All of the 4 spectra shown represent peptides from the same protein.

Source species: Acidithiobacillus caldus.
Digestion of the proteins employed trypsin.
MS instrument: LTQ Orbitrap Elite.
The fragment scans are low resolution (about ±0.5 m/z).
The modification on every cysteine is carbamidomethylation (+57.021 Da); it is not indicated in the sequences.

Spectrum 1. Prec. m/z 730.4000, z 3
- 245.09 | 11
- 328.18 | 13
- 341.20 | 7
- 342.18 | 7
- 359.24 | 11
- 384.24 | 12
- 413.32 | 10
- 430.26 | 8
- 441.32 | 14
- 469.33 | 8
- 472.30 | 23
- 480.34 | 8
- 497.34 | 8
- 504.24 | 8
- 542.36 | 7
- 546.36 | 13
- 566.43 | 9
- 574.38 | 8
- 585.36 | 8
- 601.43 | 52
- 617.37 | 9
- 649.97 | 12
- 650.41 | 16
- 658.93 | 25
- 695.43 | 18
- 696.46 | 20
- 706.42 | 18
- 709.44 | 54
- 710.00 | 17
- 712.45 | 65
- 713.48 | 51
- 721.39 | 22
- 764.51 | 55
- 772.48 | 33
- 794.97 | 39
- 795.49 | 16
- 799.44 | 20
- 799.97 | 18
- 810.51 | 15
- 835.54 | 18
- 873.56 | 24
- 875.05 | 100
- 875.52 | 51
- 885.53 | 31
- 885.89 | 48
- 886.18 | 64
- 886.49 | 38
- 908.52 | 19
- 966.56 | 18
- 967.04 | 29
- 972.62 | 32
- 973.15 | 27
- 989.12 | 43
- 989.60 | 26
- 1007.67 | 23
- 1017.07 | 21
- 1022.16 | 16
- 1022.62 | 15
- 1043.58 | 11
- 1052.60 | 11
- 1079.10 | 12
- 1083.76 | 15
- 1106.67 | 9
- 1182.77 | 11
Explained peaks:
| m/z | ion |
|---|---|
| 359.24 | y3 |
| 430.26 | y4 |
| 601.43 | y6 |
| 764.51 | y7 |
| 1007.67 | y9 |
| 504.24 | y9++ |
| 1106.67 | y10 |
| 658.93 | y12++ |
| 709.44 | y13++ |
| 875.05 | y16++ |
| 989.12 | y18++ |
| 328.18 | b3 |
| 441.32 | b4 |
| 772.48 | b7 |
| 873.56 | b8 |
| 1083.76 | b10 |
| 542.36 | b10++ |
| 1182.77 | b11 |
| 794.97 | b14++ |
| 972.62 | b18++ |
| 1022.16 | b19++ |
| 341.20 | y3-H2O |
| 413.32 | y4-NH3 or a4 |
Top hit: LVDLPSFTPIVDQYGNAIVK [confident, 99%]

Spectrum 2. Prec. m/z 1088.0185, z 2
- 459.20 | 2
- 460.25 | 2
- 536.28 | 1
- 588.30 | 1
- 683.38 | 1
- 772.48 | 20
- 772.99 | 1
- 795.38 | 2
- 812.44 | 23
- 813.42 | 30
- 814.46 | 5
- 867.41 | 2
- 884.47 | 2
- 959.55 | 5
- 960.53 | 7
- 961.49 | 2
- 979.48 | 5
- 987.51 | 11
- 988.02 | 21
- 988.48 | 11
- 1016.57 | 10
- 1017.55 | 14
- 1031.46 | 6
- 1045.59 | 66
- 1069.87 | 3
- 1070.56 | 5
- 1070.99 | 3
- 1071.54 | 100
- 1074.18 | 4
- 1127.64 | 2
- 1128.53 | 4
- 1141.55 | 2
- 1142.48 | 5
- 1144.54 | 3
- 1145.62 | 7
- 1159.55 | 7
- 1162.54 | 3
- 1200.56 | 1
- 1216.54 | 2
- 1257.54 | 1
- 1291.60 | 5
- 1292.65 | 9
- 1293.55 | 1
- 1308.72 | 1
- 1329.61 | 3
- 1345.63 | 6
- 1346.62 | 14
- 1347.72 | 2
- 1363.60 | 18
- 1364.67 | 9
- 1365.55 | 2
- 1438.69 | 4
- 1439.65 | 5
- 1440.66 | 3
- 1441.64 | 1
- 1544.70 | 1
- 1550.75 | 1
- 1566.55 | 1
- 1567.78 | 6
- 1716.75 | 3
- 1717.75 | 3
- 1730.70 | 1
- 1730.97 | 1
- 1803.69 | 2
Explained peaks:
| m/z | ion |
|---|---|
| 459.20 | y4 |
| 812.44 | y8 |
| 959.55 | y9 |
| 1016.57 | y10 |
| 1144.54 | y11 |
| 1291.60 | y12 |
| 1438.69 | y13 |
| 987.51 | y17++ |
| 884.47 | b7 |
| 1031.46 | b8 |
| 1159.55 | b9 |
| 1216.54 | b10 |
| 1363.60 | b11 |
| 1716.75 | b15 |
| 1127.64 | y11-NH3 |
| 867.41 | b7-NH3 |
| 1141.55 | b9-H2O |
| 1142.48 | b9-NH3 |
| 1345.63 | b11-H2O |
| 1346.62 | b11-NH3 |
| 1347.72 | b11-NH3 isotope |
| 1364.67 | b11 isotope |
| 1717.75 | b15 isotope |
Top hit: NSPFYQFFQGFPGAQSPQK [confident, 99%]

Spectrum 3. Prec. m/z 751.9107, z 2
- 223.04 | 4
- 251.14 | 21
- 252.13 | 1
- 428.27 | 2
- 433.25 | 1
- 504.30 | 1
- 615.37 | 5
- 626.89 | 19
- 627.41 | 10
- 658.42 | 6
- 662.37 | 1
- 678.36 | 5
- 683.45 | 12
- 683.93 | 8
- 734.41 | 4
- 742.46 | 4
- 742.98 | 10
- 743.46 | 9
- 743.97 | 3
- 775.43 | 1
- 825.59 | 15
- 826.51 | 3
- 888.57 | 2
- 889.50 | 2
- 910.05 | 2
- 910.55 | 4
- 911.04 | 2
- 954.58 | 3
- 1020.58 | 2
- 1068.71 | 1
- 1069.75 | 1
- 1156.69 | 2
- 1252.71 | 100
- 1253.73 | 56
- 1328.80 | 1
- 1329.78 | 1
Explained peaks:
| m/z | ion |
|---|---|
| 615.37 | y5 |
| 825.59 | y7 |
| 954.58 | y8 |
| 1252.71 | y11 |
| 626.89 | y11++ |
| 683.45 | y12++ |
| 251.14 | b2 |
| 678.36 | b6 |
| 775.43 | b7 |
| 888.57 | b8 |
| 1328.80 | b12 |
| 223.04 | a2 |
| 742.98 | precursor-H2O++ |
| 826.51 | y7 isotope |
| 1253.73 | y11 isotope |
Top hit: HLPSNEPIPMLVR [confident, 99%]

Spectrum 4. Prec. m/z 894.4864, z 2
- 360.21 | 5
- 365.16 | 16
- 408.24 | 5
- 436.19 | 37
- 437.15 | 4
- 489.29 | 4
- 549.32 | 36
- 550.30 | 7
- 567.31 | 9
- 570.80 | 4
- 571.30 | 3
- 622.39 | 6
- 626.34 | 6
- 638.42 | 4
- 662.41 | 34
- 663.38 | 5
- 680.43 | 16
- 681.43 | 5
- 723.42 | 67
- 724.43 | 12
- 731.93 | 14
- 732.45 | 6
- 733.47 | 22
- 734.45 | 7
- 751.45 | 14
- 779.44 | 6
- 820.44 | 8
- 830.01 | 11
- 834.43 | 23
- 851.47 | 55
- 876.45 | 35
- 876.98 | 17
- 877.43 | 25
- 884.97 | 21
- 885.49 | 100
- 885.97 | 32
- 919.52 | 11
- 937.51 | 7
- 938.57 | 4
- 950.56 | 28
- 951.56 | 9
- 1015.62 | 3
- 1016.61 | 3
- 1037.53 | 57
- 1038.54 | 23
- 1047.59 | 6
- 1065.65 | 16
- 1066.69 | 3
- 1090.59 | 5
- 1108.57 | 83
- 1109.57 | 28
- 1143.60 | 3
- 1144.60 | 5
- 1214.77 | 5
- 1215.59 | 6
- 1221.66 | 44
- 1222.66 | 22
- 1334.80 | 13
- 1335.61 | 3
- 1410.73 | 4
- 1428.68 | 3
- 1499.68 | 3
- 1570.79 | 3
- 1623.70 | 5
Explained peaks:
| m/z | ion |
|---|---|
| 360.21 | y4 |
| 489.29 | y5 |
| 626.34 | y6 |
| 723.42 | y7 |
| 851.47 | y8 |
| 950.56 | y9 |
| 1037.53 | y10 |
| 1108.57 | y11 |
| 1221.66 | y12 |
| 1334.80 | y13 |
| 731.93 | y15++ |
| 830.01 | y17++ |
| 567.31 | b6 |
| 680.43 | b7 |
| 751.45 | b8 |
| 937.51 | b10 |
| 1065.65 | b11 |
| 1428.68 | b14 |
| 1499.68 | b15 |
| 1570.79 | b16 |
| 834.43 | y8-NH3 |
| 1090.59 | y11-H2O |
| 365.16 | b4-H2O |
| 436.19 | b5-H2O |
| 549.32 | b6-H2O |
| 662.41 | b7-H2O |
| 733.47 | b8-H2O |
| 820.44 | b9-H2O |
| 919.52 | b10-H2O |
| 1047.59 | b11-H2O |
| 1144.60 | b12-H2O |
| 1410.73 | b14-H2O |
| 885.49 | precursor-H2O++ |
| 437.15 | b5-H2O isotope |
| 681.43 | b7 isotope |
| 724.43 | y7 isotope |
| 938.57 | b10 isotope |
| 951.56 | y9 isotope |
| 1038.54 | y10 isotope |
| 1066.69 | b11 isotope |
| 1109.57 | y11 isotope |
| 1222.66 | y12 isotope |
| 1335.61 | y13 isotope |
Top hit: EPVGALIASVQPHEAAAK [confident, 99%]

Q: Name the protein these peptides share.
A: Probable periplasmic serine endoprotease DegP-like (BAE27_11610, A0A1E7YVL6).

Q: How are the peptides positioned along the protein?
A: LVDLPSFTPIVDQYGNAIVK (57-76), NSPFYQFFQGFPGAQSPQK (97-115), EPVGALIASVQPHEAAAK (316-333), HLPSNEPIPMLVR (469-481).

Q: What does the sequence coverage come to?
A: They account for 70 of the protein's 496 residues (14%).